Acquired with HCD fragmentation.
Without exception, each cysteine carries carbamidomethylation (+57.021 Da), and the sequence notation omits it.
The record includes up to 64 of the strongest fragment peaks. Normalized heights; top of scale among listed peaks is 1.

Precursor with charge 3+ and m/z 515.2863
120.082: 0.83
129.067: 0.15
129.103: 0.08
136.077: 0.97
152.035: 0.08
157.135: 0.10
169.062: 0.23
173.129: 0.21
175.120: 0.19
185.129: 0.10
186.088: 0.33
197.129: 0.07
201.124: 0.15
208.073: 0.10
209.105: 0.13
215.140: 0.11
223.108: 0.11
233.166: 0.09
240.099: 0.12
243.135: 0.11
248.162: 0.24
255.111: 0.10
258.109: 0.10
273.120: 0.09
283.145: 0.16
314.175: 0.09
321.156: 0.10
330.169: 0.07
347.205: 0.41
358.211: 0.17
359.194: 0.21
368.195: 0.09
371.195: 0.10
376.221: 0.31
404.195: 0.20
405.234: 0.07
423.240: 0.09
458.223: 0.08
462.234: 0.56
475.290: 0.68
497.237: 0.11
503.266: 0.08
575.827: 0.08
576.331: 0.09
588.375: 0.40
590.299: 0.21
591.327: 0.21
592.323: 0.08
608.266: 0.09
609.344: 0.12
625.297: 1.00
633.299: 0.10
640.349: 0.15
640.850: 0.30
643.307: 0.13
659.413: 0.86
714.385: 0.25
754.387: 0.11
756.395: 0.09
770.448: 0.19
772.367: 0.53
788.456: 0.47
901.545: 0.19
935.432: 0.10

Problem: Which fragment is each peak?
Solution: 248.162 -> y2 +TK, 376.221 -> y3 +Q, 475.290 -> y4 +V, 588.375 -> y5 +L, 659.413 -> y6 +A, 788.456 -> y7 +E, 901.545 -> y8 +L, 186.088 -> b2 +GQ, 273.120 -> b3 +S, 643.307 -> b6 +LEQ, 756.395 -> b7 +L, 129.103 -> y1-H2O, 358.211 -> y3-H2O, 359.194 -> y3-NH3, 770.448 -> y7-H2O, 169.062 -> b2-NH3, 255.111 -> b3-H2O, 368.195 -> b4-H2O, 497.237 -> b5-H2O, 625.297 -> b6-H2O, 157.135 -> int AL-CO, 173.129 -> int SL-CO, 185.129 -> int AL, 201.124 -> int SL, 215.140 -> int LE-CO, 240.099 -> int EQ-H2O, 243.135 -> int LE, 258.109 -> int EQ, 314.175 -> int LEA, 330.169 -> int SLE, 371.195 -> int LEQ

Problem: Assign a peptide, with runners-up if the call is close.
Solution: GQSLEQLEALVQTK (almost certain)

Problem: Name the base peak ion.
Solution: The peak at m/z 625.297 belongs to b6-H2O, i.e. the first 6 residues (GQSLEQ), charge 1+ after loss of water.

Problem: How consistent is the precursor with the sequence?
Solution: The theoretical value, m/z 515.2824, yields a relative error of +7.6 ppm.